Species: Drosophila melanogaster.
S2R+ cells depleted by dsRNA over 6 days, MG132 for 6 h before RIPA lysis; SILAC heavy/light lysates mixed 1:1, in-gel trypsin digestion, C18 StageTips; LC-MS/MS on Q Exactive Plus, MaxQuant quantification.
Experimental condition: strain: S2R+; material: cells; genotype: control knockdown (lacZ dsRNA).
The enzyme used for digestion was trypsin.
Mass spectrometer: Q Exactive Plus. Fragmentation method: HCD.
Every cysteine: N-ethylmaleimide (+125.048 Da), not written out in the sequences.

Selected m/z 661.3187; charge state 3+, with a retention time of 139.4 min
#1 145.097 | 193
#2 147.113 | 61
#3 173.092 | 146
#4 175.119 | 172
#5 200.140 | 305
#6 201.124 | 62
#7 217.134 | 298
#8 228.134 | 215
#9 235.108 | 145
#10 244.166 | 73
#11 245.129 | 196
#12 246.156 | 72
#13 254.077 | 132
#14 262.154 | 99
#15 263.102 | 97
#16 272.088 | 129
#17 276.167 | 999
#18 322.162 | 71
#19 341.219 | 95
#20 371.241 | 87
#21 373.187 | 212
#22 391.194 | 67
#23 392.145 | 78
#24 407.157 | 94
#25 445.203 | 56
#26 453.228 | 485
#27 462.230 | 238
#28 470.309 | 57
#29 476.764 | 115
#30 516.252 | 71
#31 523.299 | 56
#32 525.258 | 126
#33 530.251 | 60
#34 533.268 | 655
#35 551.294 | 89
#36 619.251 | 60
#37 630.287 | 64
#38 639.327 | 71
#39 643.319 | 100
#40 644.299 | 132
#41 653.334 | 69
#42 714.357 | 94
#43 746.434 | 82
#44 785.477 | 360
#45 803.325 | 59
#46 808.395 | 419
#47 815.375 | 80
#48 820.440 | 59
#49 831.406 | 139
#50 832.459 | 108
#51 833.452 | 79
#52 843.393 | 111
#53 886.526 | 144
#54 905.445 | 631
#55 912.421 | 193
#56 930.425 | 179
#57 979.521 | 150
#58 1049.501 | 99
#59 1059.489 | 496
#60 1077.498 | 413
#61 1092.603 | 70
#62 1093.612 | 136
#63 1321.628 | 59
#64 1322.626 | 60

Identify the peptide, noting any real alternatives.
TAGALHYESFPFQAADTR
Match confidence: very high, 99%

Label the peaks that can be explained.
145.10	a2
173.09	b2
175.12	y1
217.13	int(FP-CO)
235.11	int(SF)
245.13	int(FP)
276.17	y2
322.16	y6-H2O 2+
373.19	y3-H2O
391.19	y3
445.20	y4-NH3
453.23	y8 2+
462.23	y4
523.30	a6
530.25	b10-H2O 2+
533.27	y5
551.29	b6
630.29	int(PFQAAD)
643.32	y6-H2O
644.30	y6-NH3
714.36	b7
808.40	y7
843.39	b8
905.45	y8
912.42	b9-H2O
930.43	b9
1049.50	a10
1059.49	b10-H2O
1077.50	b10
1321.63	b12
1322.63	b12 13C

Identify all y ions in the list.
y1, y2, y3, y4, y5, y7 and y8.

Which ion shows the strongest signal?
The ion y2 gives the peak at m/z 276.167; it corresponds to the last 2 residues (TR), charge 1+.